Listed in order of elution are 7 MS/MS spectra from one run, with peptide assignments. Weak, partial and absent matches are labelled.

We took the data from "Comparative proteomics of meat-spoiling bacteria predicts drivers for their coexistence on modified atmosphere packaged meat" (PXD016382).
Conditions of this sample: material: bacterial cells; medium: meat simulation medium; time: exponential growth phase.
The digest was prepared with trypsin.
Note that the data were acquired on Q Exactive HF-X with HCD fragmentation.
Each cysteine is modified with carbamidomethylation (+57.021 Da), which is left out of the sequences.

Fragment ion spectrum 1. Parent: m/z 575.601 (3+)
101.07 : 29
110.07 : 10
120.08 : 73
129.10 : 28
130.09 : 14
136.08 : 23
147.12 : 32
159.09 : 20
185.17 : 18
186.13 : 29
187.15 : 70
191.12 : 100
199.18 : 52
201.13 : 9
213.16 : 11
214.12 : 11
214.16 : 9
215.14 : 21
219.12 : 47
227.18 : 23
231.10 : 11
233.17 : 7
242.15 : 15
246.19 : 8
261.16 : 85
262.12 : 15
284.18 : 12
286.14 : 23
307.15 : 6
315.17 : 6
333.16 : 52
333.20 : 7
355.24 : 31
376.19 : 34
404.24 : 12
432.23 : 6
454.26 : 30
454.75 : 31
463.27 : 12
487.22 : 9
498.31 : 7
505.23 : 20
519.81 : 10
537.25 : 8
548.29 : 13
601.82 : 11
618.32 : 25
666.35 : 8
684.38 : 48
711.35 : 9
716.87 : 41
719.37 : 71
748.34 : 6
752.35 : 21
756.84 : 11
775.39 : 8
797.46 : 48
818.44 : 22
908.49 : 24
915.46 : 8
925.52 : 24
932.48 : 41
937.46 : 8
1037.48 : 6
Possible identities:
  GGPSWNHNYYSGAWK as its M+1 isotope 90%
Share of listed intensity explained: 13%
Explained peaks:
110.07  imm. H
129.10  y1-H2O
130.09  y1-NH3
136.08  imm. Y
147.12  y1
159.09  imm. W
333.20  y2
404.24  y3
537.25  y13+++
548.29  y5
711.35  y6
748.34  y12-NH3++
756.84  y12++

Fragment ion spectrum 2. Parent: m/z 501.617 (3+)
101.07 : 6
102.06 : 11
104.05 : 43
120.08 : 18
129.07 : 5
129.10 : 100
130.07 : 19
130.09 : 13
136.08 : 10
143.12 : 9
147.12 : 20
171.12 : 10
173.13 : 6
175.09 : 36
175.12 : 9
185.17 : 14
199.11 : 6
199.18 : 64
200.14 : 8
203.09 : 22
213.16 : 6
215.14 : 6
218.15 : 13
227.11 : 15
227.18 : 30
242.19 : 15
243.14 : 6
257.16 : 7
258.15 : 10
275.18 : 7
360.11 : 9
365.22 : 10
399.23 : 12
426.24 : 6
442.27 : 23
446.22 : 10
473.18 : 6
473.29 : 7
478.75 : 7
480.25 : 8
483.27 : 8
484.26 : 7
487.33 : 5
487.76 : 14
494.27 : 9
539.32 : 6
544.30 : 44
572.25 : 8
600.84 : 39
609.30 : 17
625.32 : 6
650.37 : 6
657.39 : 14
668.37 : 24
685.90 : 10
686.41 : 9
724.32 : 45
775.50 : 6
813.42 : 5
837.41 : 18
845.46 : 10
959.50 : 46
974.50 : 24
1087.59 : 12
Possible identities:
  MAVIKPEMDVIQK as its M+1 isotope 99%
Share of listed intensity explained: 44%
Source protein: Membrane protein insertase YidC (yidC, A0AAW8R8J6)
Position in protein: 92-104
Explained peaks:
101.07  imm. Q
102.06  imm. E
104.05  imm. M
129.10  y1-H2O
130.09  y1-NH3
147.12  y1
175.09  a2
203.09  b2
257.16  y2-H2O
258.15  y2-NH3
275.18  y2
473.18  internal PEMD
480.25  y8++
487.33  y4
544.30  y9++
572.25  internal PEMDV
600.84  y10++
685.90  y12++
959.50  y8
1087.59  y9

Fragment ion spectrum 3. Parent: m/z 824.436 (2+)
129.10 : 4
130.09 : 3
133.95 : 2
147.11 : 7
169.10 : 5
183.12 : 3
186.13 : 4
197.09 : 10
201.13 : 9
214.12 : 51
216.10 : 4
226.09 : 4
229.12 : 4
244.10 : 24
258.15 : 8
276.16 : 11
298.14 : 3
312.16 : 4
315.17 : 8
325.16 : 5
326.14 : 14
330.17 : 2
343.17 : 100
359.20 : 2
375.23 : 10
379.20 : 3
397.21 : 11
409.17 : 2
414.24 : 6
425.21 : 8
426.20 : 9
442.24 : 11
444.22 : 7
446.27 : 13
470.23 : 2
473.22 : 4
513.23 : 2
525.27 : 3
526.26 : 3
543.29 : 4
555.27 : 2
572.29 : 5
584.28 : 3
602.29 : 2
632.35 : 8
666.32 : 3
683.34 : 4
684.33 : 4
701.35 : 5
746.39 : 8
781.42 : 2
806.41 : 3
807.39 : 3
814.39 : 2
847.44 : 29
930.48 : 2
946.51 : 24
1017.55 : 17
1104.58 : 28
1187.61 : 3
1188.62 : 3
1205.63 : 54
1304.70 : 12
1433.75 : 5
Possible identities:
  VNEVTSAVTNWAVEK as its M+1 isotope 98%
Share of listed intensity explained: 89%
Source protein: Peptidase M24 family protein (CKN69_12805, A0A2R8A2B5)
Position in protein: 91-105
Explained peaks:
129.10  y1-H2O
130.09  y1-NH3
147.11  y1
183.12  internal VT-H2O
186.13  a2
197.09  b2-NH3
201.13  internal VT
214.12  b2
216.10  internal TN
226.09  internal NE-H2O
229.12  internal EV
244.10  internal NE
258.15  y2-H2O
276.16  y2
312.16  internal EVT-H2O
315.17  a3
325.16  b3-H2O
326.14  b3-NH3
330.17  internal EVT
343.17  b3
359.20  internal VTSA
375.23  y3
414.24  a4
425.21  b4-NH3
442.24  b4
444.22  internal NEVT
446.27  y4
473.22  internal TNWA
525.27  b5-H2O
526.26  b5-NH3
543.29  b5
632.35  y5
683.34  b7-H2O
684.33  b7-NH3
701.35  b7
746.39  y6
847.44  y7
946.51  y8
1017.55  y9
1104.58  y10
1187.61  y11-H2O
1188.62  y11-NH3
1205.63  y11
1304.70  y12
1433.75  y13

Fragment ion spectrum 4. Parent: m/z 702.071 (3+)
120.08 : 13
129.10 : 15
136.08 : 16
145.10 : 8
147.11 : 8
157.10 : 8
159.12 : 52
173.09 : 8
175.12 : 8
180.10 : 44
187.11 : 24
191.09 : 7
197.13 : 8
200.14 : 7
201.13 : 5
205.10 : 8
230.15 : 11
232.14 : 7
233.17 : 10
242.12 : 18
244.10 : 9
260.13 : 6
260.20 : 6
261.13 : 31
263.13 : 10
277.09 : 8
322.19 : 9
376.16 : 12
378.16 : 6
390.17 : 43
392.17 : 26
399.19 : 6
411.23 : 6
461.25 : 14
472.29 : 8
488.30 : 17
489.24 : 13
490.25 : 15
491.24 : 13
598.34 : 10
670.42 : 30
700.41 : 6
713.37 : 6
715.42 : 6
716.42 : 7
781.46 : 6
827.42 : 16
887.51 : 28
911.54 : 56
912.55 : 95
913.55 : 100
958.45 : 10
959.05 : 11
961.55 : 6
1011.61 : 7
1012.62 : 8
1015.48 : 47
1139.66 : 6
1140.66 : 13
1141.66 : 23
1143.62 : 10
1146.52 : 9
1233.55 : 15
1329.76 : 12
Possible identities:
  SVTGSITKPASLYQPLAEIK as its M+1 isotope 85%
Share of listed intensity explained: 17%
Explained peaks:
129.10  y1-H2O
136.08  imm. Y
147.11  y1
159.12  a2
187.11  b2
260.20  y2
670.42  y6
781.46  y7-NH3
959.05  y18++
961.55  y8
1329.76  y12

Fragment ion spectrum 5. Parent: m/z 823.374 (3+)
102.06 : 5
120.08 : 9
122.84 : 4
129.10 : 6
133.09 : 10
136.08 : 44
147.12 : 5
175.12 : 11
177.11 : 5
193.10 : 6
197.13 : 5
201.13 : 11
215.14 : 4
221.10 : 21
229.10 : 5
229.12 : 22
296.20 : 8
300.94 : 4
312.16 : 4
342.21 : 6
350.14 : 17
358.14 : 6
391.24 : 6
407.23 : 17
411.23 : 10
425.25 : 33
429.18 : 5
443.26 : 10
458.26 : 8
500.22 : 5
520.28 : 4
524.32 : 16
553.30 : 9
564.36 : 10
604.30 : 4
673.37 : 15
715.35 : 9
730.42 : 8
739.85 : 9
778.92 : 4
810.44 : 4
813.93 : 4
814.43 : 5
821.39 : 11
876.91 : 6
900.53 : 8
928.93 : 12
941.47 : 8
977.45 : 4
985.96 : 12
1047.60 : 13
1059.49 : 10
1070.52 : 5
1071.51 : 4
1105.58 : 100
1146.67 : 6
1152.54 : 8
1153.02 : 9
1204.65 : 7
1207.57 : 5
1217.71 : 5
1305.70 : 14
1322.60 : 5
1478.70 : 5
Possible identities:
  YGEFNSQYGVDHEMMDYILR as its M+1 isotope 99%
Share of listed intensity explained: 33%
Source protein: HTH araC/xylS-type domain-containing protein (CKN69_03295, A0A7Z8D2A5)
Position in protein: 721-740
Explained peaks:
102.06  imm. E
120.08  imm. F
136.08  imm. Y
175.12  y1
193.10  a2
221.10  b2
350.14  b3
564.36  y4
604.30  y9++
739.85  y12++
821.39  y13++
876.91  y14-NH3++
928.93  y15++
941.47  y7
977.45  y16-NH3++
985.96  y16++
1059.49  y17++
1070.52  y8
1207.57  y9
1322.60  y10
1478.70  y12

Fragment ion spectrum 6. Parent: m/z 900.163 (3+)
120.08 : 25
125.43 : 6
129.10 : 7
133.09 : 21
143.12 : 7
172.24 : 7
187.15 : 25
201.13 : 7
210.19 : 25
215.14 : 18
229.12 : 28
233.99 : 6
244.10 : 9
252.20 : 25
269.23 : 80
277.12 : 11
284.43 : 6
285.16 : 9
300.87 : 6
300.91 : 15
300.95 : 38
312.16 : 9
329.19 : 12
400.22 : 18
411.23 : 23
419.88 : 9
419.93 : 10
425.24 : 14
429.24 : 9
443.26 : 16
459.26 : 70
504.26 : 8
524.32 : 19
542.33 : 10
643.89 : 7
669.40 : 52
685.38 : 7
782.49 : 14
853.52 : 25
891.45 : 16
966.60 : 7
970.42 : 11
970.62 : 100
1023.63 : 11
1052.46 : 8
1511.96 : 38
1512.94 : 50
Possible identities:
  TLNAVNAINEVFEEQGIALPLPSQK as its M+3 isotope 75%
  TLNAVNAIN(+0.98)EVFEEQGIALPLPSQK as its M+2 isotope 5%
  TLNAVN(+0.98)AINEVFEEQGIALPLPSQK as its M+2 isotope 5%
Deamidation and a 13C precursor both add about 1 Da.
Source protein: Carboxymuconolactone decarboxylase family protein (CKN69_06390, A0A2R8A2S7)
Position in protein: 101-125
Explained peaks under the best match:
120.08  imm. F
129.10  y1-H2O
187.15  a2
215.14  b2
285.16  internal NAV
312.16  b3-NH3
329.19  b3
400.22  b4
459.26  y4
669.40  y6
782.49  y7
853.52  y8
1023.63  y10

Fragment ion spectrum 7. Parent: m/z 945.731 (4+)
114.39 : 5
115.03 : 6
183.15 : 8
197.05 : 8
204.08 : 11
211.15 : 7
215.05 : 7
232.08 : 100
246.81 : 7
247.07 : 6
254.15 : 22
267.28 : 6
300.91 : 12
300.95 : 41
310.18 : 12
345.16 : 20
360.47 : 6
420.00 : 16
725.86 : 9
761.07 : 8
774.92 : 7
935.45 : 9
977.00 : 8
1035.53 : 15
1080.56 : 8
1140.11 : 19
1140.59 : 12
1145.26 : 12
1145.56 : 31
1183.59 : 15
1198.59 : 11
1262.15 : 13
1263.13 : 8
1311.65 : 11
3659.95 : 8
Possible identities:
  ACIPEESIHSMPFPITVNDVASAIMAADKIGSDYK as its M+2 isotope 50%
  ACIPEESIHSMPFPITVN(+0.98)DVASAIMAADKIGSDYK as its M+1 isotope 5%
Deamidation and a 13C precursor both add about 1 Da.
Explained peaks under the best match:
204.08  a2
232.08  b2
310.18  y2
345.16  b3
1140.11  y22++
1198.59  y11
1262.15  y24++